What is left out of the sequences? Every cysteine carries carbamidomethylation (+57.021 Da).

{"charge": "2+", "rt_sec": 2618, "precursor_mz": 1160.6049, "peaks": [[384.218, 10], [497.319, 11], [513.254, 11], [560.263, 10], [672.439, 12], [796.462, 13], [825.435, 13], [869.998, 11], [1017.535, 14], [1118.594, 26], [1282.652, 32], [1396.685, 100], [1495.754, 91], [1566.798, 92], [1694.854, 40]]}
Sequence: ILAAGAEQAVDYTTEDIELAVK, fairly high
Formula: C102H166N24O37; Calculated mass: 2319.1846 Da; Share of listed intensity explained: 80%; Bond coverage: 7 of 21; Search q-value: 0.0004; Neutral mass: 2319.195 Da; Stretches of unproven order: I1-E7, D11-Y12, T14-D16, I17-K22
Fragment ions:
1396.685,y(12)+
1566.798,y(14)+
1495.754,y(13)+
1694.854,y(15)+
1118.594,y(10)+
1017.535,y(9)+
825.435,b(9)+
672.439,y(6)+

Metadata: The analysed material came from Arabidopsis thaliana. Sample details: material: rosette leaf, StrepTactin affinity eluate. For digestion, trypsin was used. Instrument = Q Exactive.